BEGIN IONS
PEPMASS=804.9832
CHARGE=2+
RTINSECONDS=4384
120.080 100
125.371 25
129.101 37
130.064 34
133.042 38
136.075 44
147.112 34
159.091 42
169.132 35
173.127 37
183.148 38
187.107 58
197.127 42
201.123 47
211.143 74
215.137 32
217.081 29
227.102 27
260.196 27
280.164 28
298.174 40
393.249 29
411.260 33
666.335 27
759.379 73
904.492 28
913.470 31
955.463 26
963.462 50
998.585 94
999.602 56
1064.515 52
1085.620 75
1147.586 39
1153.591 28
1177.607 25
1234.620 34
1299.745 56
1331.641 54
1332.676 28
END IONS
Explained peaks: {"y1 +K": 147.112, "y2 +L": 260.196, "y9": 998.585, "y10 +S": 1085.620, "y12 +TL": 1299.745, "b2 +LP": 211.143, "b4 +VT": 411.260, "y1-18": 129.101, "b4-18": 393.249, "a2": 183.148, "internal PVT-18": 280.164, "internal PVT": 298.174}
Potential peptides:
1) LPVTLSPALSQELLK [firm]
Calculated monoisotopic mass: 1607.9498 Da | Precursor mass error: +1.3 ppm | Intensity explained: 33% | Backbone bonds with an ion: 7 of 14 | Precursor neutral mass: 1607.952 Da | Specificity: one end was not made by the enzyme | Stretches of unproven order: L1-P2, P7-L13

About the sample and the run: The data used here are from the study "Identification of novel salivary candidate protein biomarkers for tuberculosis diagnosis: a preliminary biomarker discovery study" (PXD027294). The sample was sourced from Homo sapiens. Recorded for this sample: material: saliva. enzyme=trypsin. Instrument used: Q Exactive. Fragmentation used: HCD.